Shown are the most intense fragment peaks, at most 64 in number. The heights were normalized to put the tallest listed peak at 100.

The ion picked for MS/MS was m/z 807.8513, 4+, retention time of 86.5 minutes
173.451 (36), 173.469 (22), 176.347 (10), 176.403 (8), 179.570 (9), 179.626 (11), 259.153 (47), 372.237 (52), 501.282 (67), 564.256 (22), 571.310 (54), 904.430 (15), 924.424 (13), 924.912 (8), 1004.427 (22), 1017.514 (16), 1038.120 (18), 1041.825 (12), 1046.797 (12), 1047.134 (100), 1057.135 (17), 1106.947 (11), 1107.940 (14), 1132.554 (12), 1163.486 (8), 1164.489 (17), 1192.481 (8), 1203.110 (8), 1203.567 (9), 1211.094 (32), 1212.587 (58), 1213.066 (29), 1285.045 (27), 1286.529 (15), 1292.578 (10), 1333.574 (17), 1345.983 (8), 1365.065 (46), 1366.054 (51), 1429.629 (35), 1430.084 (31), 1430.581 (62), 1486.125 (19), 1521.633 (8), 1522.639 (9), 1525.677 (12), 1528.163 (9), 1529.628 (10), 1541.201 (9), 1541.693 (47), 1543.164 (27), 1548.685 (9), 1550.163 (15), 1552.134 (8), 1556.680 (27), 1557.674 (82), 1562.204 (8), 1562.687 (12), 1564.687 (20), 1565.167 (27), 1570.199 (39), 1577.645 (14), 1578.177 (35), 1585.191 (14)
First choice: TEC(cam)RSPVGLDC(cam)C(cam)NC(cam)C(cam)LDLANRC(cam)ELQK
Probability correct: 90%
Alternative assignments: none close
Molecular formula: C125H210N42O46S6 | Monoisotopic mass: 3227.3709 Da | Precursor error: +1.6 ppm | Share of listed intensity explained: 25% | Bond coverage: 10 of 25 | Observed mass: 3227.376 Da | Order not shown by the fragments: T1-R4, S5-G8, C12-R21
What each peak is:
259.15 z2
372.24 z3
501.28 z4
564.26 c4
904.43 c8
1017.51 c9
1106.95 z17(2+)
1132.55 c10
1163.49 z18(2+)
1285.05 c21(2+)
1292.58 c11
1333.57 z22(2+)
1365.07 c22(2+)
1486.13 c24(2+)
1550.16 c25(2+)

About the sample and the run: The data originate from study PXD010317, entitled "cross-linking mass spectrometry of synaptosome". Sample: Mus musculus. Sample conditions: run type: fraction series; strain: C57BL/6; material: cerebellum; extract: synaptosome fraction; treatment: DSSO cross-linking; fraction: SCX fraction 18. The peptides come from proteins digested with trypsin. Peptides were fragmented with ETD and the spectra were recorded on LTQ Orbitrap Elite.